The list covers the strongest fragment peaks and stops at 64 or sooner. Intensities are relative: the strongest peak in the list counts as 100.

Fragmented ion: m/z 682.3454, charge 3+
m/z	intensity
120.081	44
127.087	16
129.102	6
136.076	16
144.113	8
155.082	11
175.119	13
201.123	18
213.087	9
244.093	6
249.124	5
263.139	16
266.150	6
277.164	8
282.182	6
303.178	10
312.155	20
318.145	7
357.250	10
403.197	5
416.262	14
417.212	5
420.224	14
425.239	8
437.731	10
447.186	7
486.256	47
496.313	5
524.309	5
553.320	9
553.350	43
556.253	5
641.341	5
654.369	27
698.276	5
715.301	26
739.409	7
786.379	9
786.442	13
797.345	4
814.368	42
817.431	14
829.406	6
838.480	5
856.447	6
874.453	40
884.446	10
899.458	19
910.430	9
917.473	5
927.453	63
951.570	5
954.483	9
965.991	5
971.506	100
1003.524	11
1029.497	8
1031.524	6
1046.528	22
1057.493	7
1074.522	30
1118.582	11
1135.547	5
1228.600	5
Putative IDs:
  [+43.0058]-AEAERDVLFPGYTHLQR: 99%
PTMs: carbamylation on the N-terminus
Elemental formula: C90H137N27O28
Error: +0.8 ppm
Intensity explained: 71%
Bond coverage: 13 of 16
Protein match: Argininosuccinate lyase (ASL, P04424)
Location: 147-163
Residues whose order the peaks leave open: A3-D6
Explained peaks: 175.119 (y1+); 303.178 (y2+); 416.262 (y3+); 553.320 (y4+); 277.164 (y4++); 654.369 (y5+); 817.431 (y6+); 874.453 (y7+); 437.731 (y7++); 971.506 (y8+); 486.256 (y8++); 1118.582 (y9+); 965.991 (y16++); 244.093 (b2+); 715.301 (b6+); 814.368 (b7+); 927.453 (b8+); 1074.522 (b9+); 1228.600 (b11+); 856.447 (y7-H2O+); 954.483 (y8-NH3+); 698.276 (b6-NH3+); 797.345 (b7-NH3+); 910.430 (b8-NH3+); 1057.493 (b9-NH3+); 786.379 (a7+); 899.458 (a8+); 1046.528 (a9+); 127.087 (PG-CO internal); 155.082 (PG internal); 318.145 (PGY internal); 556.253 (PGYTH internal); 120.081 (Imm-F); 136.076 (Imm-Y)

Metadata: This sample is of Homo sapiens origin. Sample details: clinical group: histologically normal; time: adult; material: monocytes; extract: basic reversed-phase peptide fractionation; method: basic reversed-phase fractionation, LTQ Orbitrap Elite; fraction: 12. The proteins underwent trypsin digestion. Note that fragmentation was by HCD.